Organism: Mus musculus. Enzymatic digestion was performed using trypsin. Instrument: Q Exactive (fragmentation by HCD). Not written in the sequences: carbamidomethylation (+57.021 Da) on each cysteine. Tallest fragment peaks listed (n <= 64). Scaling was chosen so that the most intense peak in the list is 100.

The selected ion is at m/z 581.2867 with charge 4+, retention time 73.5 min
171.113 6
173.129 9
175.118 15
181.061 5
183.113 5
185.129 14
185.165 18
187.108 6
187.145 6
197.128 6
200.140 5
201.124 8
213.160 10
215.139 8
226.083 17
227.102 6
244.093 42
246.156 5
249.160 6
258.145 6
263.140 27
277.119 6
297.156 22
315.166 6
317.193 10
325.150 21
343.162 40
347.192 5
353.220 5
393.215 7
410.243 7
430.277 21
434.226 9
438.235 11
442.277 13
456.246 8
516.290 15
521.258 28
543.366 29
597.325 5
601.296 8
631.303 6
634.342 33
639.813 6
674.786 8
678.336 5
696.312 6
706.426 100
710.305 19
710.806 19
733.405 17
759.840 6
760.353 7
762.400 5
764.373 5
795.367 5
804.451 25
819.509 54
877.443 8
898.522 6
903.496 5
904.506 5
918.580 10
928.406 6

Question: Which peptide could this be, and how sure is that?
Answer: HKEECLMFESGAVAVLSSAEK (99%)

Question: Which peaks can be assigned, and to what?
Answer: 258.145 (y_2-18), 315.166 (int. SGAV), 347.192 (y_3), 434.226 (y_4), 516.290 (y_11^2+), 521.258 (y_5), 601.296 (b_16^3+), 634.342 (y_6), 674.786 (b_11^2+), 710.305 (b_12^2+), 710.806 (b_12^2+ isotope), 733.405 (y_7), 759.840 (b_13^2+), 795.367 (b_14^2+), 804.451 (y_8), 928.406 (b_7)

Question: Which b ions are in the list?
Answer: b7, b11, b12, b13, b14 and b16.

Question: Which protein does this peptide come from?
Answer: Synaptojanin-1 (Synj1, Q8CHC4), residues 26 to 46.

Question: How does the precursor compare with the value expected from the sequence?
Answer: Theoretical m/z = 581.2831, thus error = +6.2 ppm.